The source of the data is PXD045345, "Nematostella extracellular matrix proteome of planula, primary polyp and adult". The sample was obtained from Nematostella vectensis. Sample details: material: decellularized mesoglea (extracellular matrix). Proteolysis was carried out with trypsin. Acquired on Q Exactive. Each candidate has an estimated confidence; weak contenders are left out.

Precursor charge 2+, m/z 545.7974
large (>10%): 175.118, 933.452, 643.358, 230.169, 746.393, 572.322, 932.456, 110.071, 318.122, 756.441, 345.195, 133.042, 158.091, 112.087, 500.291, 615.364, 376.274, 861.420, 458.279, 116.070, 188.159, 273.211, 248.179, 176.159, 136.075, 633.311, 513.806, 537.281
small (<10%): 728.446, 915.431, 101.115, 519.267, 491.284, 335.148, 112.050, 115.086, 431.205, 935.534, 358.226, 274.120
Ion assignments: 175.118 is y(1) +R, 335.148 is y(2) +C[Carbamidomethyl], 519.267 is y(4) +AL, 633.311 is y(5) +N, 746.393 is y(6) +L, 345.195 is b(1) +[TMT6plex]-D, 458.279 is b(2) +L, 572.322 is b(3) +N, 643.358 is b(4) +A, 756.441 is b(5) +L, 158.091 is y(1)-17, 318.122 is y(2)-17, 431.205 is y(3)-17, 615.364 is a(4), 728.446 is a(5), 537.281 is precursor-17(2+), 274.120 is internal LC[Carbamidomethyl], 112.087 is R-17 immonium, 133.042 is C(cam) immonium, 230.169 is intact tag
Proposed sequence: [TMT6plex]-DLNALC[Carbamidomethyl]R (0.99)
Calculated monoisotopic mass: 1089.5804 Da
Mass error: -0.1 ppm
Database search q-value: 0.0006
From protein: SWIRM domain-containing protein (NEMVEDRAFT_v1g105193, A7S5A0)
Order taken from the database: none